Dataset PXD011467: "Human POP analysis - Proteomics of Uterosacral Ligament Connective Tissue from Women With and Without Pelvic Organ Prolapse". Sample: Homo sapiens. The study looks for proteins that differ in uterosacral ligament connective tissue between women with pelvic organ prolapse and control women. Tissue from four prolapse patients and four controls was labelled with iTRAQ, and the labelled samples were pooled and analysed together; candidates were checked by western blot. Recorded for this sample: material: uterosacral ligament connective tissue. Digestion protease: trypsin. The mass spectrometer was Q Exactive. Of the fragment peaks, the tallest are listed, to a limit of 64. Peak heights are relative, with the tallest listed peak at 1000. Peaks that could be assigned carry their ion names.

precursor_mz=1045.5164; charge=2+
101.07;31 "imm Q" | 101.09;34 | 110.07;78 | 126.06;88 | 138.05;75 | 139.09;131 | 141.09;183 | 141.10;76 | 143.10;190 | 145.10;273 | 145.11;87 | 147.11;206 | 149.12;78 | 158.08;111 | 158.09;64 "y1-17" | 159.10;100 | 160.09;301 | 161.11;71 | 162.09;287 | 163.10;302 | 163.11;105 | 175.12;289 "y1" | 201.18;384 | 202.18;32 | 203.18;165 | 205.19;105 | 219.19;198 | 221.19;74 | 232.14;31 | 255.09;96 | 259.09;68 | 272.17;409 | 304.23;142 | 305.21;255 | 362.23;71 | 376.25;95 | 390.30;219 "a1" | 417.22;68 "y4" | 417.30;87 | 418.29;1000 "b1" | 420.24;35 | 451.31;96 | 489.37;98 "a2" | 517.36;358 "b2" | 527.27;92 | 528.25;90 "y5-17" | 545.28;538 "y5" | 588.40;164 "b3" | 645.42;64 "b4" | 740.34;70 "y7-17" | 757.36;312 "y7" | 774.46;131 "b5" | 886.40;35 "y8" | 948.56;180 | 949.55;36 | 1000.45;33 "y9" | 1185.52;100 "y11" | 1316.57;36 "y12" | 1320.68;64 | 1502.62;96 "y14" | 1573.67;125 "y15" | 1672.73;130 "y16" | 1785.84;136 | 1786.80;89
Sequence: [iTRAQ8plex]-LVAGEMGQNEPDQGGQR, probability 99%
Modifications: an iTRAQ 8-plex tag on the N-terminus
Formula: C78[13C]7H140N27[15N]O31S
Theoretical neutral mass: 2089.0165 Da
Mass error: +0.8 ppm
Bond coverage: 12 of 16
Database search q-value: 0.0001
Organism: Homo sapiens
Observed mass: 2089.018 Da